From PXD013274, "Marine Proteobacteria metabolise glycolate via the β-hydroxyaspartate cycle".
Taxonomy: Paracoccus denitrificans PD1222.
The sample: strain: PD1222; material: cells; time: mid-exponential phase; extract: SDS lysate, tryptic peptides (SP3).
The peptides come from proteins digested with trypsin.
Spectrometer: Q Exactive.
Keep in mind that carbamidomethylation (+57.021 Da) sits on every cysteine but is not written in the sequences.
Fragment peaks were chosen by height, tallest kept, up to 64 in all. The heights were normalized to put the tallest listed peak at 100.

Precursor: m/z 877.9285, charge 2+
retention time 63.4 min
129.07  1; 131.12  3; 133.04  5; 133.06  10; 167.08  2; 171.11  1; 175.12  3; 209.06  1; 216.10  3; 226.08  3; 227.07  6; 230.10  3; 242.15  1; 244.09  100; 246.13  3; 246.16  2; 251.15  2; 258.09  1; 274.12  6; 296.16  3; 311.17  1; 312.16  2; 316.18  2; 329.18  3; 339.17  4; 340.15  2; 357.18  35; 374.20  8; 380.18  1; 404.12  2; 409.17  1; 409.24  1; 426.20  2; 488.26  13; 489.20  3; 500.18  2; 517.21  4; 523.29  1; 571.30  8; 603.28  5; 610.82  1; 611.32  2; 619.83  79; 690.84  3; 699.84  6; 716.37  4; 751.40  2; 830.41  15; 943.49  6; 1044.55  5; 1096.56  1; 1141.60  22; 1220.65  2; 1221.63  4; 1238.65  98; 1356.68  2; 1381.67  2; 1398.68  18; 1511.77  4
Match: DQICPPTINLDNQAR
Confidence in the match: 0.99
Share of listed intensity explained: 91%; Backbone bonds with an ion: 12 of 14; Protein match: 3-oxoacyl-[acyl-carrier-protein] synthase 2 (Pden_2904, A1B644); Observed mass: 1753.842 Da
Fragment matches:
175.12	y1+
246.16	y2+
488.26	y4+
603.28	y5+
716.37	y6+
830.41	y7+
943.49	y8+
1044.55	y9+
1141.60	y10+
571.30	y10++
1238.65	y11+
619.83	y11++
1398.68	y12+
699.84	y12++
1511.77	y13+
244.09	b2+
357.18	b3+
517.21	b4+
1220.65	y11-H2O+
1221.63	y11-NH3+
610.82	y11-H2O++
611.32	y11-NH3++
690.84	y12-H2O++
226.08	b2-H2O+
227.07	b2-NH3+
339.17	b3-H2O+
340.15	b3-NH3+
500.18	b4-NH3+
216.10	a2+
329.18	a3+
230.10	int CP-CO
242.15	int QI
246.13	int IC-CO
258.09	int CP
274.12	int IC
296.16	int PPT
409.24	int PPTI
523.29	int PPTIN
133.04	Imm-C(cam)